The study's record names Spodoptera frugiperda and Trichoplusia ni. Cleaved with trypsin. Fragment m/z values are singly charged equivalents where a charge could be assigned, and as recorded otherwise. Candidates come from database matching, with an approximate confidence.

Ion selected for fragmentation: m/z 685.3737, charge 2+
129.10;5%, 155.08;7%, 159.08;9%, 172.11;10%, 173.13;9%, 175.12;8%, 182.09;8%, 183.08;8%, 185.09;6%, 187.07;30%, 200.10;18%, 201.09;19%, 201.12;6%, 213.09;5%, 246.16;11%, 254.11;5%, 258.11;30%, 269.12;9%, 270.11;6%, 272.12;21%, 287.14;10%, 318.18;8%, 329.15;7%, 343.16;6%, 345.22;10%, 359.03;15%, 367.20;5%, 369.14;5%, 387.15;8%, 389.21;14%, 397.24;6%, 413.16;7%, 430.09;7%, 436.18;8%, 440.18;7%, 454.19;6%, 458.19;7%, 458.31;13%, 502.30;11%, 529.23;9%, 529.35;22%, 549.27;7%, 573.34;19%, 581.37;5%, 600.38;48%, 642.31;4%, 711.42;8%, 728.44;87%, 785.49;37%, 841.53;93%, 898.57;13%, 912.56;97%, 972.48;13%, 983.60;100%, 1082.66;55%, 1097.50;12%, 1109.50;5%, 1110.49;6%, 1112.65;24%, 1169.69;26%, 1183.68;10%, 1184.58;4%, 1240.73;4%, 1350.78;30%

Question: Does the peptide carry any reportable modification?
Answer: None to report.

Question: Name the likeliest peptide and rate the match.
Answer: GEAEAALQAALVAR
How sure: very strong

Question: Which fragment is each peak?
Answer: y1 +R at 175.12, y2 +A at 246.16, y3 +V at 345.22, y4 +L at 458.31, y5 +A at 529.35, y6 +A at 600.38, y7 +Q at 728.44, y8 +L at 841.53, y9 +A at 912.56, y10 +A at 983.60, y11 +E at 1112.65, y12 +A at 1183.68, b2 +GE at 187.07, b3 +A at 258.11, b4 +E at 387.15, b5 +A at 458.19, b6 +A at 529.23, b7 +L at 642.31, y7-17 at 711.42, b4-18 at 369.14, b5-18 at 440.18, a2 at 159.08, int QA-28 at 172.11, int EA-18 at 183.08, int QA at 200.10, int EA at 201.09, int AEA-18 at 254.11, int AEA at 272.12

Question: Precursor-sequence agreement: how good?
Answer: -2.4 ppm, based on a calculated m/z of 685.3753.

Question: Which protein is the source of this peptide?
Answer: Leucine-rich repeat flightless-interacting protein 2 isoform X1 (LOC113504453, A0A7E5WP99, Trichoplusia ni), residues 414 to 427.